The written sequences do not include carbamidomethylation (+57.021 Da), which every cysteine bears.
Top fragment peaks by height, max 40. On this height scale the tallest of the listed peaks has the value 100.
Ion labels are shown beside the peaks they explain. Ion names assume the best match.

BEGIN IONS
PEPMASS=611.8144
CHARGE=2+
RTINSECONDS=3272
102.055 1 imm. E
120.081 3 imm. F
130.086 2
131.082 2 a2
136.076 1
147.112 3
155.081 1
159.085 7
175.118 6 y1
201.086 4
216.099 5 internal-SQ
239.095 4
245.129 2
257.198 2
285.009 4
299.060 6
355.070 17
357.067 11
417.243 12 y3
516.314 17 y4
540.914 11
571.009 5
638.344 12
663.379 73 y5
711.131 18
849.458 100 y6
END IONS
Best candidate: GTSQWFVLER
Estimated probability: 99%
PTMs: none
Calculated mass: 1221.6142 Da
Explained intensity: 66%
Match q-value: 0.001
Source protein: Uncharacterized protein (CHLRE_09g406600v5, A8J7S1)
Location: 284-293
Precursor neutral mass: 1221.614 Da

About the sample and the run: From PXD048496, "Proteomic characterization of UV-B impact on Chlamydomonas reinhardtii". The sample material stems from Chlamydomonas reinhardtii. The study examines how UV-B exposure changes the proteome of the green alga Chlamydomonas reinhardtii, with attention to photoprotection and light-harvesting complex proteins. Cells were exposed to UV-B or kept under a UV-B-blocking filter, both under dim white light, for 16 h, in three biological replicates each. Peptides were produced with trypsin as the protease. The data come from Q Exactive HF.